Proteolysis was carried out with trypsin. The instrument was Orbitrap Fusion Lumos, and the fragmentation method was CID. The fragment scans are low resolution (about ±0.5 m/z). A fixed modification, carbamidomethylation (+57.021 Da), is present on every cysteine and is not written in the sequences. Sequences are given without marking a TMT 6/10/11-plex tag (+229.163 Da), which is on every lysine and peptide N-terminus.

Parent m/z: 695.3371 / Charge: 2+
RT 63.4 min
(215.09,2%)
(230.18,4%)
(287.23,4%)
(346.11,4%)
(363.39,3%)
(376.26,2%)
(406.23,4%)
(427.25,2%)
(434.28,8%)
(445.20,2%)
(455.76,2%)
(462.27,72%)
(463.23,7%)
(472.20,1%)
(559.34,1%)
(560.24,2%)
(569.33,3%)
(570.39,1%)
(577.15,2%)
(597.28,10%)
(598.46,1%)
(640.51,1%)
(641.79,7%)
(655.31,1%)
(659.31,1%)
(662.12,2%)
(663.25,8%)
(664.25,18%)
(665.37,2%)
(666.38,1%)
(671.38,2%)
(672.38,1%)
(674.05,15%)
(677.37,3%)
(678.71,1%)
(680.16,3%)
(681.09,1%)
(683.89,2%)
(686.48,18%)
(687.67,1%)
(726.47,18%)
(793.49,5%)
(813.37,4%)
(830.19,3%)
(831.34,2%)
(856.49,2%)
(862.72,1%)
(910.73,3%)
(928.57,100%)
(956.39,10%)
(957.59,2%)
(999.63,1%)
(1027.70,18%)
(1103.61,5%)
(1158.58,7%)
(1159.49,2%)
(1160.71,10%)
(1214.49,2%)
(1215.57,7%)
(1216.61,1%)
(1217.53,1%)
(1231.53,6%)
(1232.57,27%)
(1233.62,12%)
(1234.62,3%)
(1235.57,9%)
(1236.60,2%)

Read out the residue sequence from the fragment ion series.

The precursor has m/z 695.3371 and charge 2+, which gives a neutral mass of 1388.660 Da.

The y series is read from the C-terminus and starts from water plus a proton (19.018):
y(n) 363.39: +344.37 = an unassigned stretch
y(n) 462.27: +98.88 = V
y(n) 664.25: +201.98 = a gap consistent with A + M, or D + S, or T + T
y(n) 793.49: +129.24 = E
y(n) 956.39: +162.90 = Y
y(n) 1103.61: +147.22 = F
Beyond the last y ion, up to the whole peptide (MH+): 286.06 = G with the terminal +229.16

The b series is read from the N-terminus and starts from a proton (1.007):
b1 287.23: +286.22 = G with the terminal +229.16
b2 434.28: +147.05 = F
b3 597.28: +163.00 = Y
b4 726.47: +129.19 = E
b5 813.37: +86.90 = S
b6 928.57: +115.20 = D
b7 1027.70: +99.13 = V
b8 1158.58: +130.88 = M
b9 1215.57: +56.99 = G
Last b ion to whole peptide (MH+, less water): 156.09 = R

The assignment is GFYESDVMGR, and calculation gives its mass as 1388.660 Da.

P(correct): 0.99
Matched peaks: 287.23 b1, 346.11 y3-NH3, 363.39 y3, 406.23 a2, 434.28 b2, 462.27 y4, 463.23 y4 isotope, 560.24 y5-NH3, 569.33 a3, 597.28 b3, 598.46 b3 isotope, 664.25 y6, 665.37 y6 isotope, 686.48 parent-H2O 2+, 726.47 b4, 793.49 y7, 813.37 b5, 928.57 b6, 956.39 y8, 957.59 y8 isotope, 1027.70 b7, 1103.61 y9, 1158.58 b8, 1159.49 b8 isotope, 1215.57 b9, 1216.61 b9 isotope